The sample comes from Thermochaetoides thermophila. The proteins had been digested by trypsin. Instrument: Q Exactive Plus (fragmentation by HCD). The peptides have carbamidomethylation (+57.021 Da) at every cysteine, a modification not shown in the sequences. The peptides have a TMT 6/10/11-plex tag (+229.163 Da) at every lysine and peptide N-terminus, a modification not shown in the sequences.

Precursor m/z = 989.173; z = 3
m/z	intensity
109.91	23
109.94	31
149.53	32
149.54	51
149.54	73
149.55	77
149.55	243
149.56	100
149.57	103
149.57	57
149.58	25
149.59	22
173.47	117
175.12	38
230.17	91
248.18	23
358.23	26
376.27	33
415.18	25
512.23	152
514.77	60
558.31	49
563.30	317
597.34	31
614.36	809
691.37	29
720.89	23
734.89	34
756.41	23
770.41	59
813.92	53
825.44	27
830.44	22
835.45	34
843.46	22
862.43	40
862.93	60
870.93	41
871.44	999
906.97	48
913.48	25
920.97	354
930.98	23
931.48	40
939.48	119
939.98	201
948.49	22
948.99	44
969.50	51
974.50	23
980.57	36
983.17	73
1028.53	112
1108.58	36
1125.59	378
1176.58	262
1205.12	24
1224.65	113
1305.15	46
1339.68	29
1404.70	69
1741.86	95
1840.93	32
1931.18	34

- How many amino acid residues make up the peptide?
  Its length is 27 residues.

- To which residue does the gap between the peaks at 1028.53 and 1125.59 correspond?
  The peaks are 97.06 apart, matching proline (P) with residue mass 97.05.

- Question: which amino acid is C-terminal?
  Arginine (R).

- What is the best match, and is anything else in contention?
  QAEQRPSVAGAGSASDVPPTTDPLTQR - 99%

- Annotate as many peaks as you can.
  175.12 y1
614.36 y5
830.44 y7
931.48 y8
1028.53 y9
514.77 y9^2
1125.59 y10
563.30 y10^2
1224.65 y11
1339.68 y12
358.23 b1
558.31 b3
691.37 b12^2
734.89 b13^2
770.41 b14^2
813.92 b15^2
1741.86 b16
871.44 b16^2
1840.93 b17
920.97 b17^2
969.50 b18^2
1176.58 b22^2
597.34 y5-NH3
913.48 y8-H2O
825.44 b5-NH3
862.43 b16-H2O^2
862.93 b16-NH3^2
983.17 p-H2O^3
415.18 internal-PTTD
512.23 internal-PPTTD
230.17 tag ion

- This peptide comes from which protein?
  Uncharacterized protein (CTHT_0014170, G0S1M8, Chaetomium thermophilum), residues 332 to 358.